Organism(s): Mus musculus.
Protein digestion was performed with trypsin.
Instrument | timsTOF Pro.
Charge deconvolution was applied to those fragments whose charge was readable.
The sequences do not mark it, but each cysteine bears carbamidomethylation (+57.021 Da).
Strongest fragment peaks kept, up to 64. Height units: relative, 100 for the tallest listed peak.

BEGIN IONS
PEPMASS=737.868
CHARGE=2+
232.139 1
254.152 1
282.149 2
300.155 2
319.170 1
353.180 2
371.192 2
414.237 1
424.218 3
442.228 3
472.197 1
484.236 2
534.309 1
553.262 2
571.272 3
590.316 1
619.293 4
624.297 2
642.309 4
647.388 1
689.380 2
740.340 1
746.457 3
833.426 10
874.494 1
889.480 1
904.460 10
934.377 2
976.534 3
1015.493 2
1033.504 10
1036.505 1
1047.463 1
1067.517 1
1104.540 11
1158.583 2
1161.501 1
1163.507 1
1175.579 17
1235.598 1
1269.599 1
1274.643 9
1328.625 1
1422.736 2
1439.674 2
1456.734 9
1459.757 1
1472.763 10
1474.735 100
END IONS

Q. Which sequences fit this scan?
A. EAVAAEAK[hydroxyisobutyryl]DDELK - very likely

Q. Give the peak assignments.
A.
b3: 300.155
b4-H2O: 353.180
b4: 371.192
a5: 414.237
b5-H2O: 424.218
b5: 442.228
b6-H2O: 553.262
b6: 571.272
y5: 619.293
b7-H2O: 624.297
b7: 642.309
y6: 833.426
y7: 904.460
y8-H2O: 1015.493
y8: 1033.504
y9: 1104.540
y10: 1175.579
y11: 1274.643
b12: 1328.625
prec: 1474.735